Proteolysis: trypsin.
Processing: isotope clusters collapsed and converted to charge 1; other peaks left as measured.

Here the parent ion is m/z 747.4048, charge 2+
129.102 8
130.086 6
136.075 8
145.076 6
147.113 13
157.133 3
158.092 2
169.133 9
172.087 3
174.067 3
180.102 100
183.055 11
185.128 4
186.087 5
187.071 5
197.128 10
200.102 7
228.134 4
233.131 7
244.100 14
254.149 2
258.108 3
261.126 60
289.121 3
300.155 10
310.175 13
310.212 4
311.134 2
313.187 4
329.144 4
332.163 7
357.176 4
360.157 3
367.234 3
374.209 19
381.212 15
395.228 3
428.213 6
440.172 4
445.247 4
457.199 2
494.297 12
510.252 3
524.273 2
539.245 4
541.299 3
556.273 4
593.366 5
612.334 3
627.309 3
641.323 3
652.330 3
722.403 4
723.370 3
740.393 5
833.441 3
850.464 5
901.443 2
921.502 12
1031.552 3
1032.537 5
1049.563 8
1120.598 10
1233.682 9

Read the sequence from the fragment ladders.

Given a precursor m/z of 747.4048 and a charge of 2+, the neutral mass equals 1492.795 Da.

Reading from the C-terminal end, the y series starts at water plus a proton (19.018):
y1 147.113: +128.095 = K
y2 310.175: +163.062 = Y
y3 381.212: +71.037 = A
y4 494.297: +113.085 = L/I
y5 593.366: +99.069 = V
y6 722.403: +129.037 = E
y7 850.464: +128.061 = Q
y8 921.502: +71.038 = A
y9 1049.563: +128.061 = Q
y10 1120.598: +71.035 = A
y11 1233.682: +113.084 = L/I
What is left from the last y ion to MH+: 260.12 = a gap that could be L/I + M(+15.99), or P + Y

From a start of one proton (1.007), the b ions read from the N-terminal end:
b2 261.126: +260.119 = a gap that could be L/I + M(+15.99), or P + Y
b3 374.209: +113.083 = L/I
b4 445.247: +71.038 = A
b 901.443: +456.196 = a gap, left open

Combined: [260.119]LAQAQEVLAYK. These steps give only the mass of each gap. I and L are not distinguished.

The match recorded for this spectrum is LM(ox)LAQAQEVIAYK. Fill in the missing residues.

The gap of 260.119 is LM(ox), calculated 260.119.
Its calculated mass is 1492.796 Da, and the precursor gives 1492.795.

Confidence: very high
Assignments: y1 +K 147.11; y2 +Y 310.18; y3 +A 381.21; y4 +I 494.30; y5 +V 593.37; y6 +E 722.40; y7 +Q 850.46; y8 +A 921.50; y9 +Q 1049.56; y10 +A 1120.60; y11 +L 1233.68; b2 +LM(ox) 261.13; b3 +L 374.21; b4 +A 445.25; b8 901.44; y1-H2O 129.10; y1-NH3 130.09; y7-NH3 833.44; y9-H2O 1031.55; y9-NH3 1032.54; b2-CH4SO 197.13; b3-CH4SO 310.21; b5-NH3 556.27; a2 233.13; internal LA-CO 157.13; internal LA 185.13; internal AQ 200.10; internal QE 258.11; internal AQE-H2O 311.13; internal LAQ 313.19; internal AQE 329.14; internal M(ox)LA 332.16; internal QEV 357.18; internal AQEV 428.21; Imm-Y 136.08